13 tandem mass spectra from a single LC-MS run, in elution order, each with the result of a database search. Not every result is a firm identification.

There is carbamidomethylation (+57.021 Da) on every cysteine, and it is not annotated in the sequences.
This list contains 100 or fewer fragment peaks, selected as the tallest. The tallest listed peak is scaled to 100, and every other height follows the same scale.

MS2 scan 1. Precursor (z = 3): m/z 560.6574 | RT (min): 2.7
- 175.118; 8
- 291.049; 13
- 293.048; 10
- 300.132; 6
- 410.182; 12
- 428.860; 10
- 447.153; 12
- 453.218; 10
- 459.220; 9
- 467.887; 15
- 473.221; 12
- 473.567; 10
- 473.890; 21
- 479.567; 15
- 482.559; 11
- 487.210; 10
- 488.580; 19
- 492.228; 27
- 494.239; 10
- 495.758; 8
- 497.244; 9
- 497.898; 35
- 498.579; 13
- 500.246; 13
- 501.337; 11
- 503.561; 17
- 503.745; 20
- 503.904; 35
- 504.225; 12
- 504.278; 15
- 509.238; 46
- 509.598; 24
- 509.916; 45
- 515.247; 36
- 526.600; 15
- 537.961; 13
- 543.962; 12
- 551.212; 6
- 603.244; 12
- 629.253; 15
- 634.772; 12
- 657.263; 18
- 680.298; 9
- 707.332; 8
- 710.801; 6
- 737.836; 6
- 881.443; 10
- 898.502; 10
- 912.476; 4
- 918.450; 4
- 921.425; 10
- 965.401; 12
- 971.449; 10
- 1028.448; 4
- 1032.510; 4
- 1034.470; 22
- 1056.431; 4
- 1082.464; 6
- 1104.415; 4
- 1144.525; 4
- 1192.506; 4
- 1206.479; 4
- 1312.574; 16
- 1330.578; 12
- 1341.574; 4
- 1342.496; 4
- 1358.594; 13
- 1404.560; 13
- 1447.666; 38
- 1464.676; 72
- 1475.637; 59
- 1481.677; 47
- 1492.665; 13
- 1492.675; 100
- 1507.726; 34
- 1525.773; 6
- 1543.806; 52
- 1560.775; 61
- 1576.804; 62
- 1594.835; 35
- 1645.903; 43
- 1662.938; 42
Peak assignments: no ion series assigned
Match: none found

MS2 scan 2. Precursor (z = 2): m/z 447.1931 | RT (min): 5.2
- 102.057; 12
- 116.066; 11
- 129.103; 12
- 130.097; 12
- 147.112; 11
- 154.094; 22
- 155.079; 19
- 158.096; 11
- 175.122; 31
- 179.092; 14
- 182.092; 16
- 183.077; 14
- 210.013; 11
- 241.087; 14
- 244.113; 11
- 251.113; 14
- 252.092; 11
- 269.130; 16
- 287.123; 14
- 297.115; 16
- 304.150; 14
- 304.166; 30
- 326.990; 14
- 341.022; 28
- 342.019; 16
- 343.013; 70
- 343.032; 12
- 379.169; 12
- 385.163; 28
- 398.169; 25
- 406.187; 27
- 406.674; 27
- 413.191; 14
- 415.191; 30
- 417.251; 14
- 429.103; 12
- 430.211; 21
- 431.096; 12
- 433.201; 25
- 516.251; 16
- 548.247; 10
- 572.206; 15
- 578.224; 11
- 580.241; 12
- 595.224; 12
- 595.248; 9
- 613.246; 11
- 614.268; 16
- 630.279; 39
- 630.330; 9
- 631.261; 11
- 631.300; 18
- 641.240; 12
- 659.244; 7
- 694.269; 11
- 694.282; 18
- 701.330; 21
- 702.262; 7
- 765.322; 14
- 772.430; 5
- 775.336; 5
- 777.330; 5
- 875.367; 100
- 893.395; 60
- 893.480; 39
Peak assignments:
y1+	175.122
y2+	304.166
y3+	433.201
y4+	580.241
y5+	694.282
y6+	765.322
y3-H2O+	415.191
b2-H2O+	182.092
b2-NH3+	183.077
b3-NH3+	297.115
b5-H2O+	572.206
Match: QANM[+15.9949]EER [0.99]
Modified residues: oxidation on M4 | Source protein: Gelsolin (Gsn, P13020)

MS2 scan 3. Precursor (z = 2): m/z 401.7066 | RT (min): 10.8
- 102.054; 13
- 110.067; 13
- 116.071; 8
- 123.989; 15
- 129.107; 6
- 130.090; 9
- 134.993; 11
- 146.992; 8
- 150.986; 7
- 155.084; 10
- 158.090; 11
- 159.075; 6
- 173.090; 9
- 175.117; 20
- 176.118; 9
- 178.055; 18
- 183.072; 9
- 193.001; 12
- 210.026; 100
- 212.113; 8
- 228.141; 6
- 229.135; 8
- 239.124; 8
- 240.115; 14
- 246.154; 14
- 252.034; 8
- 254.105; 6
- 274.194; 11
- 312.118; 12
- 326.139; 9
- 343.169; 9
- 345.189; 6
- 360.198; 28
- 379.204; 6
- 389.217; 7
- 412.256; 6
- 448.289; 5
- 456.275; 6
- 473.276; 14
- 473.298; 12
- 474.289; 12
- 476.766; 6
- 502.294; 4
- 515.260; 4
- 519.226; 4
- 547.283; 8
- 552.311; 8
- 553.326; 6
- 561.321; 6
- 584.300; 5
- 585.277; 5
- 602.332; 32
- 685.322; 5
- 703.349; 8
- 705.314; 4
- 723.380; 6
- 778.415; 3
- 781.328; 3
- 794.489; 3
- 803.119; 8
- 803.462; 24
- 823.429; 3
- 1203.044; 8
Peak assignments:
y1+	175.117
y2+	246.154
y3+	360.198
y4+	473.276
y5+	602.332
y1-NH3+	158.090
y2-H2O+	228.141
y3-NH3+	343.169
y5-H2O+	584.300
b2-H2O+	183.072
b3-H2O+	312.118
a1+	102.054
a2+	173.090
Match: EAELNAR [0.95]
Modified residues: none

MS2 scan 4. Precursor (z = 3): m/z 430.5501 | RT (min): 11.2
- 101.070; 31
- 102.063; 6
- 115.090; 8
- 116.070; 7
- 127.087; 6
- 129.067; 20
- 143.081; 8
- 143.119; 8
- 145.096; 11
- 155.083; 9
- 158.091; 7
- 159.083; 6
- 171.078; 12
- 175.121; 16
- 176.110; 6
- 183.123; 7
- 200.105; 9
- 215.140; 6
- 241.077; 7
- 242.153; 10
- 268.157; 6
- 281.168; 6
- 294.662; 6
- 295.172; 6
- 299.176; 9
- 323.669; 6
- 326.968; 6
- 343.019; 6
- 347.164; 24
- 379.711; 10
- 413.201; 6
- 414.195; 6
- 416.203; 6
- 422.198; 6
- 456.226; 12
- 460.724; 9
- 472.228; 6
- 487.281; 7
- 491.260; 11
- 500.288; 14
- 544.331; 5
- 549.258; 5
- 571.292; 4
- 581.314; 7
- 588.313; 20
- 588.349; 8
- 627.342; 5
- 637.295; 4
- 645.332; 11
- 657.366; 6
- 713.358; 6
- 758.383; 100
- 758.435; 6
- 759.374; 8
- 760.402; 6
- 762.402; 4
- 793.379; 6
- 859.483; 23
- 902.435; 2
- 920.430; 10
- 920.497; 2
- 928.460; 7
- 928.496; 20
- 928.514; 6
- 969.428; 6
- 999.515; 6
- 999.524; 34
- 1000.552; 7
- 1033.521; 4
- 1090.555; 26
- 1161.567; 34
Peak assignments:
y1+	175.121
y10+	1033.521
y11+	1090.555
y12+	1161.567
b2+	129.067
b3+	200.105
b7+	581.314
b11++	456.226
y1-NH3+	158.091
b13-H2O++	549.258
a2+	101.070
Match: GAAGRAPTGGDFGR [0.90]
Modified residues: none | Source protein: Isoform 7 of CUGBP Elav-like family member 4 (Celf4, Q7TSY6-7)

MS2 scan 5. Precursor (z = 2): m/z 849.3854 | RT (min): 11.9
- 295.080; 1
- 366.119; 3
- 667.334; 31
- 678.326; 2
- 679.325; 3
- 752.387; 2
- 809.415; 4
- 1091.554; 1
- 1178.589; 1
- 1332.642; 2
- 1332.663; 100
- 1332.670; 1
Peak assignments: no ion series assigned
Match: no peptide assigned

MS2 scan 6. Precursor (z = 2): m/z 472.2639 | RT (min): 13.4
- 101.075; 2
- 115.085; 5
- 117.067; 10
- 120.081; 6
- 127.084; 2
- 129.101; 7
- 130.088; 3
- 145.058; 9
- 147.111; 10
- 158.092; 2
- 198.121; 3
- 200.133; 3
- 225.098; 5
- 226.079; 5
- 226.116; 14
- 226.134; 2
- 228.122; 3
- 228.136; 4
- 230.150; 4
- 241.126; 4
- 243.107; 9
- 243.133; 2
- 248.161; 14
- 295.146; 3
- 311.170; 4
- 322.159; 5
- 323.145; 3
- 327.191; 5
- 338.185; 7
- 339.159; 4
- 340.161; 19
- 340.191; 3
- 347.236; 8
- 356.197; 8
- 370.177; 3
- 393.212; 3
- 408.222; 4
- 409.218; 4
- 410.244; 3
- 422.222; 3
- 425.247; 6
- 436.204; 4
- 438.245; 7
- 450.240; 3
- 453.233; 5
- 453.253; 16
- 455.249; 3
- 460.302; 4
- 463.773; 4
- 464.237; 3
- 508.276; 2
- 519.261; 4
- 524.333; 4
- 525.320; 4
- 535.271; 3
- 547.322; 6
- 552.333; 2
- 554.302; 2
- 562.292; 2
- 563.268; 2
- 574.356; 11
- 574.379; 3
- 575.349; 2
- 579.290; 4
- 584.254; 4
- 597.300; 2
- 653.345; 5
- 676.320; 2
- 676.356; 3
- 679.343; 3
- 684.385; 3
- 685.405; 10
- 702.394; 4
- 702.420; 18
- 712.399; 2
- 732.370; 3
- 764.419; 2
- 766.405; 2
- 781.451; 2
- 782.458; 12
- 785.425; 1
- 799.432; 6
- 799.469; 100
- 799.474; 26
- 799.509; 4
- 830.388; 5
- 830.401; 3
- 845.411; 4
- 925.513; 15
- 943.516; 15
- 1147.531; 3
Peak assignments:
y1+	147.111
y2+	248.161
y5+	574.356
y6+	702.420
y7+	799.469
b2+	145.058
b4+	370.177
b6+	597.300
y1-H2O+	129.101
y1-NH3+	130.088
y2-H2O+	230.150
y7-H2O+	781.451
b6-H2O+	579.290
b7-NH3+	679.343
a2+	117.067
p+	943.516
int(PQN)	340.161
Match: GSPQNLVTK [0.99]
Modified residues: none | Source protein: Collagen alpha-1(XII) chain (Col12a1, Q60847)

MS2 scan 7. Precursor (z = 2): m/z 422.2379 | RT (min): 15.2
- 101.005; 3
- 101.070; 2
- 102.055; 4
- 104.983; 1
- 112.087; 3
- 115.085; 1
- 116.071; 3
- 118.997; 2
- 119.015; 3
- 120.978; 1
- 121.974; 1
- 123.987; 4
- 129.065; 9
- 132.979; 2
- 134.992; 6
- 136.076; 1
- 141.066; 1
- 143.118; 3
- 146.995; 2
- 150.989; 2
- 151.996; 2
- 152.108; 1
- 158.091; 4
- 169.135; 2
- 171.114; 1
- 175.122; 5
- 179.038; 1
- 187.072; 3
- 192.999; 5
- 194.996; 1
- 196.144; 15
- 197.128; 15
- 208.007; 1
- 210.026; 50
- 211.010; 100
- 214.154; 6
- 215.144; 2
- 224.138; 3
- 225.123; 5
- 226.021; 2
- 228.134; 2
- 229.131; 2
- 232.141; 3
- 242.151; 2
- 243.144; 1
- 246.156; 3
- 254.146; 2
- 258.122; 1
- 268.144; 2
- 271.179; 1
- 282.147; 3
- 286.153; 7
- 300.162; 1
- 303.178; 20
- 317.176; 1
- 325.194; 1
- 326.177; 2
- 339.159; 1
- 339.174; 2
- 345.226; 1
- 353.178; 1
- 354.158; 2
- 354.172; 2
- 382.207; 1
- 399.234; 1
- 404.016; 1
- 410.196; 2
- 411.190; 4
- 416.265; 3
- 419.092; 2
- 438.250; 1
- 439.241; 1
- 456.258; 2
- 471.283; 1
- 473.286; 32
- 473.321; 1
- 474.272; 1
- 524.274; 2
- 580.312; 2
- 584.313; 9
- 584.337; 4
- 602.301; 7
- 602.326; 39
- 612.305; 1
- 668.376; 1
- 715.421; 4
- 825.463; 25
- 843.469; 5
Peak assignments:
y1+	175.122
y2+	246.156
y3+	303.178
y4+	416.265
y5+	473.286
y6+	602.326
y7+	715.421
b2+	242.151
y1-NH3+	158.091
y2-NH3+	229.131
y3-NH3+	286.153
y4-NH3+	399.234
y5-NH3+	456.258
y6-H2O+	584.313
b2-H2O+	224.138
b2-NH3+	225.123
b3-H2O+	353.178
b3-NH3+	354.172
b4-H2O+	410.196
b4-NH3+	411.190
b5-NH3+	524.274
b6-H2O+	580.312
a1+	101.070
a2+	214.154
p+	843.469
int(GLG)	228.134
imm. E	102.055
imm. R-NH3	112.087
Match: QIEGLGAR [0.99]
Modified residues: none | Source protein: Cytoskeleton-associated protein 4 (Ckap4, Q8BMK4)

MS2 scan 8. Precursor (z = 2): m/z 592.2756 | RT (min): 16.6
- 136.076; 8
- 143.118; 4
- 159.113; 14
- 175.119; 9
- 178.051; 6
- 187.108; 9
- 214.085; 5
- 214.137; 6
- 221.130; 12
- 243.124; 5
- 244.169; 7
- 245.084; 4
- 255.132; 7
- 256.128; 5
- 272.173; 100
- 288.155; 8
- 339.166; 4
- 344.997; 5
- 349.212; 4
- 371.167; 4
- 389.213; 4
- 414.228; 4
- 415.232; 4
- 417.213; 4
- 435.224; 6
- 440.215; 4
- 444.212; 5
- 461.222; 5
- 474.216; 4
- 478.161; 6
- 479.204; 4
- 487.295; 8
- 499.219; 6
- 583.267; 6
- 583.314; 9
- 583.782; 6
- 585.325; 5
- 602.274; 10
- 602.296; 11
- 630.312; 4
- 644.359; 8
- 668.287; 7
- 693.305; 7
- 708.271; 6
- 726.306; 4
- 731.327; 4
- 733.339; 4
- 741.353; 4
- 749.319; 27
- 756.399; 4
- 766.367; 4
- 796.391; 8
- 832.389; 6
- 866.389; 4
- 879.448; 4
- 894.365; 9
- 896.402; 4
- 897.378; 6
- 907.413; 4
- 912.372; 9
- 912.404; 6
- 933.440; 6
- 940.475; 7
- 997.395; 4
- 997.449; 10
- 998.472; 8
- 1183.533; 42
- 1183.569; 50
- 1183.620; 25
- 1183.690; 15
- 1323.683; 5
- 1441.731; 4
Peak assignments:
y1+	175.119
y2+	272.173
y4+	444.212
y6+	602.296
y7+	749.319
y8+	896.402
y9+	997.449
y9++	499.219
b2+	187.108
b3+	288.155
b4+	435.224
b9+	912.372
y7-H2O+	731.327
y8-CH4SO+	832.389
y9-CH4SO+	933.440
b4-H2O+	417.213
b9-H2O+	894.365
a2+	159.113
p-H2O++	583.267
Match: SVTFM[+15.9949]GTGDPR [0.99]
Modified residues: oxidation on M5 | Source protein: Ectonucleoside triphosphate diphosphohydrolase 3 (Entpd3, Q8BFW6)

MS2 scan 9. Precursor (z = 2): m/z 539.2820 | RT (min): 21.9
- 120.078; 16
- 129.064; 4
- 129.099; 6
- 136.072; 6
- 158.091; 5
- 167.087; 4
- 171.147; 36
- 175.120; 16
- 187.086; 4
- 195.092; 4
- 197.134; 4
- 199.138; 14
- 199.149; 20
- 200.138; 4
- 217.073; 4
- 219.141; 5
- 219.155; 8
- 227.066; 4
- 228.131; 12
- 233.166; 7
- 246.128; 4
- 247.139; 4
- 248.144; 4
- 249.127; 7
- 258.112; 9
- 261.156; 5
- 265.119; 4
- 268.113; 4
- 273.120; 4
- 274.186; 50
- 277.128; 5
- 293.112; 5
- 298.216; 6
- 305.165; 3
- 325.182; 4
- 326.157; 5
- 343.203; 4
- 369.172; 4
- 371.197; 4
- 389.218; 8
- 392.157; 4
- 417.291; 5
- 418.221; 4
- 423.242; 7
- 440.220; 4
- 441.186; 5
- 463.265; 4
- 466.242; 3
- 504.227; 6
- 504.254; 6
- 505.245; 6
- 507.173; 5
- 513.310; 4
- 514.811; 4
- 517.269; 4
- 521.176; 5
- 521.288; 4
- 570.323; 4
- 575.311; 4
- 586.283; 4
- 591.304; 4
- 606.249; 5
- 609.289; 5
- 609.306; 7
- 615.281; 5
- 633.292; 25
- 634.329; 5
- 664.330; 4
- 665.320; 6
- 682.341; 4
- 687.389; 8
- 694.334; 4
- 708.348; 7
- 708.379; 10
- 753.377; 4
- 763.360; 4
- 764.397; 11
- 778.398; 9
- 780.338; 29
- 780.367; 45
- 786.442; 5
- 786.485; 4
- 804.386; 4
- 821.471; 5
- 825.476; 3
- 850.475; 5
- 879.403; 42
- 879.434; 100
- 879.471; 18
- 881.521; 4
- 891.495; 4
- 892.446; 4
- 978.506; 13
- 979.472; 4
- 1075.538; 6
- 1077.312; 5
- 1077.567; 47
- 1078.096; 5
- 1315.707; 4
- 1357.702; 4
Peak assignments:
y1+	175.120
y2+	274.186
y3+	389.218
y4+	504.254
y5+	633.292
y6+	780.367
y7+	879.434
y7++	440.220
y8+	978.506
b2+	199.149
b3+	298.216
b7+	804.386
y1-NH3+	158.091
y5-H2O+	615.281
a2+	171.147
p+	1077.567
Match: VVVFEDDVR [0.99]
Modified residues: none | Source protein: Inactive glycosyltransferase 25 family member 3 (Cercam, A3KGW5)

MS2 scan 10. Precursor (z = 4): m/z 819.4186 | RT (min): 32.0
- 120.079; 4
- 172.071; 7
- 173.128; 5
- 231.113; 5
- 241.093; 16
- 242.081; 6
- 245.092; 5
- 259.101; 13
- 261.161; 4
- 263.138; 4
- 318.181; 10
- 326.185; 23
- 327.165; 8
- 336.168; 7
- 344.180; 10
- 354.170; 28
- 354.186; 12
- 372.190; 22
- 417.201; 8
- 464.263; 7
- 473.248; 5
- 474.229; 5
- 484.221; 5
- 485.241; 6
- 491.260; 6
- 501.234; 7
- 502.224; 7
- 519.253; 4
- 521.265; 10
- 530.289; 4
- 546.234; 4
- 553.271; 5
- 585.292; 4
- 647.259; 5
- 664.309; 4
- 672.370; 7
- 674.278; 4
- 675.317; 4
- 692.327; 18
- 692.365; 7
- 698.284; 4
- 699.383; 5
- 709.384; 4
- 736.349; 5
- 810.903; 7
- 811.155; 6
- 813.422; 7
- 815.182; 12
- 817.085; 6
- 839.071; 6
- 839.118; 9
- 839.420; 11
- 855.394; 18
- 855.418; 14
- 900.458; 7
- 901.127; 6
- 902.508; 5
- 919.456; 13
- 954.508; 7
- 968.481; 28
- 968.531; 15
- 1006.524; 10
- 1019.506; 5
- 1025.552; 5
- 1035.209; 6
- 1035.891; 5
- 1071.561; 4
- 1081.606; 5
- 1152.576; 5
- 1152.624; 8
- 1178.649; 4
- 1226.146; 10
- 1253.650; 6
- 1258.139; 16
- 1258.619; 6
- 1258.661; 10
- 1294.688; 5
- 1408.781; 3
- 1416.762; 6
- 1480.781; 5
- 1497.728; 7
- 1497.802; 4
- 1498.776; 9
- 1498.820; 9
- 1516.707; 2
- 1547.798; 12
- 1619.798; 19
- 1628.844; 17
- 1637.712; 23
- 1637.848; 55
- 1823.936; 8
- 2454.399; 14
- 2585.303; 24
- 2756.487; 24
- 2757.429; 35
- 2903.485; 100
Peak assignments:
y5+	521.265
y7+	692.327
y8+	855.394
y9+	968.481
y11+	1152.624
y12+	1253.650
y14+	1497.802
y15++	813.422
y23++	1258.139
y25+++	900.458
y26+++	919.456
y27+	2903.485
y29+++	1035.209
b2+	172.071
b3+	259.101
b4+	372.190
b5+	519.253
y7-NH3+	675.317
b3-H2O+	241.093
b3-NH3+	242.081
b4-H2O+	354.170
b5-NH3+	502.224
a3+	231.113
a5+	491.260
int(IFG)	318.181
imm. F	120.079
Match: GNSIFGLAPM[+15.9949]VSDTDKKPFTAILYGNGPGYK [0.90]
Modified residues: oxidation on M10

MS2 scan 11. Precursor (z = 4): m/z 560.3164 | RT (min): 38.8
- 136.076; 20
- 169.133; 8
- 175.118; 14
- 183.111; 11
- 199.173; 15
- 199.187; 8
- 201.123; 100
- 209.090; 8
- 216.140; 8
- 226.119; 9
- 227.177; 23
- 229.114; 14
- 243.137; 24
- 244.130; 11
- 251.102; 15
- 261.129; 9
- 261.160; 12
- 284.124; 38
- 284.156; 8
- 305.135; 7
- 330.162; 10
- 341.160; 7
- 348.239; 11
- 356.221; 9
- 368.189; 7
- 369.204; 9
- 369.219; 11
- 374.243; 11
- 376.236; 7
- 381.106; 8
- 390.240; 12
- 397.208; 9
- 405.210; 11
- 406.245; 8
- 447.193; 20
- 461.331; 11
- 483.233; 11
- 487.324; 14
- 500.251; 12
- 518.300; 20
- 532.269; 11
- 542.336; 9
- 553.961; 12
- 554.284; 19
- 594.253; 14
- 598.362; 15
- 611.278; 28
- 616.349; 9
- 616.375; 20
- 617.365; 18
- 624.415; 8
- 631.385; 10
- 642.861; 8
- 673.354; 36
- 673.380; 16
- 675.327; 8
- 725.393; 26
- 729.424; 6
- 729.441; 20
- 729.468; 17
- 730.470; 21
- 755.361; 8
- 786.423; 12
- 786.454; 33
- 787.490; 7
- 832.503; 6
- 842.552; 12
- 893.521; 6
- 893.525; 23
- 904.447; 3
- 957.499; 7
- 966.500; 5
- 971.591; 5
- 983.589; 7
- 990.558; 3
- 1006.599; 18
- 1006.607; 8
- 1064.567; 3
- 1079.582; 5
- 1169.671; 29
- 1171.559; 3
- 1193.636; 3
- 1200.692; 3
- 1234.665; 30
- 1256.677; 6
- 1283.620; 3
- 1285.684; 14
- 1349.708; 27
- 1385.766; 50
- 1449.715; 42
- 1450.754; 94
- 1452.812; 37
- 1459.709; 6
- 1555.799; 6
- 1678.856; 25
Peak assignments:
y2+	261.160
y3+	374.243
y4+	487.324
y5+	616.375
y6+	729.441
y11+	1256.677
y13+	1452.812
b2+	227.177
b3+	390.240
b6+	673.354
b7+	786.454
y2-NH3+	244.130
y5-H2O+	598.362
y6-H2O++	356.221
imm. Y	136.076
Match: LLYPADIPVGNDQLLELLNK [0.99]
Modified residues: none | Source protein: Periostin (Postn, Q62009)

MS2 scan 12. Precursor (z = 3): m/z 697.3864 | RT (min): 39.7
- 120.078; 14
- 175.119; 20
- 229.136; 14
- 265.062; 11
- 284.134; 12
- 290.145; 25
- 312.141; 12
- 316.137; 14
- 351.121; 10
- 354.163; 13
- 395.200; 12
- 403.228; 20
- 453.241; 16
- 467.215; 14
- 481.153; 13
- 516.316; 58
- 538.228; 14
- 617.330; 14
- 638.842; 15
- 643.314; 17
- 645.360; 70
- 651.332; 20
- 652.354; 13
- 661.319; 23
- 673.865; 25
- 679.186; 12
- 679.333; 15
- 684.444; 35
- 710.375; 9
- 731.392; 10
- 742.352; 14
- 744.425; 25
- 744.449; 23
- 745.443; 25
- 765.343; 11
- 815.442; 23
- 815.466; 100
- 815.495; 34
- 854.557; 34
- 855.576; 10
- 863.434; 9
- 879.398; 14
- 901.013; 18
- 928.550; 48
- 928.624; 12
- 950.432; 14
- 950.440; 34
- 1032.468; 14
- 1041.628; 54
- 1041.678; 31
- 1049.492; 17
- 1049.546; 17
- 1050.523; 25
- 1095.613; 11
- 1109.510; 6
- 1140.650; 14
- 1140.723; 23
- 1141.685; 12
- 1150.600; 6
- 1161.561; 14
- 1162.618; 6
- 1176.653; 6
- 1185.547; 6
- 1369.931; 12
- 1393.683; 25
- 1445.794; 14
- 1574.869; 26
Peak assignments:
y1+	175.119
y2+	290.145
y3+	403.228
y4+	516.316
y5+	645.360
y6+	744.425
y7+	815.466
y8+	928.550
y9+	1041.628
b6+	538.228
b7+	651.332
b9+	879.398
b10+	950.440
b11+	1049.492
b12+	1162.618
b14++	673.865
b15+	1445.794
b18++	901.013
b10-NH3++	467.215
b11-NH3+	1032.468
Match: AHGGTNINNAVLLAVELLDR [0.99]
Modified residues: none | Source protein: Inter alpha-trypsin inhibitor, heavy chain 4 (Itih4, A6X935)

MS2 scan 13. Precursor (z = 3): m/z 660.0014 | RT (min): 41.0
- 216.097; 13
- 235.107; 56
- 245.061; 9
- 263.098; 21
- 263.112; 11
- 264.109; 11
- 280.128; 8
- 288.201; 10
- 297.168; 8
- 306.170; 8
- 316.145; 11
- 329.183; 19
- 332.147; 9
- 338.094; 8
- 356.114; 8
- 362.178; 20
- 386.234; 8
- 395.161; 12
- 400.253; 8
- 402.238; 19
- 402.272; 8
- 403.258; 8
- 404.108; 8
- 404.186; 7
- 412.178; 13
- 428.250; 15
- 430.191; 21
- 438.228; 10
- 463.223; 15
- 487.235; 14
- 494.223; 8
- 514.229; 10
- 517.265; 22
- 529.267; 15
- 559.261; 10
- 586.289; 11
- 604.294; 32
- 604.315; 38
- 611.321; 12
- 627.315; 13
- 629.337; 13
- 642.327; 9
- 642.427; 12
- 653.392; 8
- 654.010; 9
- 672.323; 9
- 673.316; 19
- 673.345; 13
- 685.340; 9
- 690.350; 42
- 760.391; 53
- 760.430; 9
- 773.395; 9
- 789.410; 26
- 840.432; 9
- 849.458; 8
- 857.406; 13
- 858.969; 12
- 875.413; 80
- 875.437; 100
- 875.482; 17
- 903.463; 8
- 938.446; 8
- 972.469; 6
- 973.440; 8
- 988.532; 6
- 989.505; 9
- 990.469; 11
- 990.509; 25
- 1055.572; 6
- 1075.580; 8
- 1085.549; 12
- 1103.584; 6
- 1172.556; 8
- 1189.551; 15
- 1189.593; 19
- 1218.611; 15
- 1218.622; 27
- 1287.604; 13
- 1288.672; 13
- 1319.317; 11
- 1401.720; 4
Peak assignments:
y2+	288.201
y3+	402.238
y4+	517.265
y5+	604.315
y7+	760.391
y8+	875.413
y11+	1189.593
y12+	1288.672
y13+	1401.720
b2+	263.098
b3+	362.178
b4+	463.223
b6+	690.350
b7+	789.410
b8+	903.463
b9+	990.509
b10+	1103.584
b11+	1218.611
y5-H2O+	586.289
y8-H2O+	857.406
y10-H2O++	529.267
y11-NH3+	1172.556
y16-H2O++	849.458
b5-H2O+	559.261
b6-H2O+	672.323
b6-NH3+	673.316
b9-H2O+	972.469
b10-H2O+	1085.549
a2+	235.107
a10+	1075.580
p-H2O+++	654.010
p++	989.505
int(TN)	216.097
int(TNL)	329.183
int(VTNL)	428.250
Match: DFVTNLVNSLDVGSDNIR [0.99]
Modified residues: none | Source protein: Collagen alpha-3(VI) chain (Col6a3, E9PWQ3)

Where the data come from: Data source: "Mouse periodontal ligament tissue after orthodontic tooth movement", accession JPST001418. The sample analysed here came from Mus musculus. Conditions of this sample: strain: C57BL/6J; material: periodontal ligament, distal side (tension); treatment: orthodontic tooth movement (Ni-Ti coil spring, 25 gf); time: 14 days. The protease used was trypsin. Acquisition instrument: TripleTOF 5600.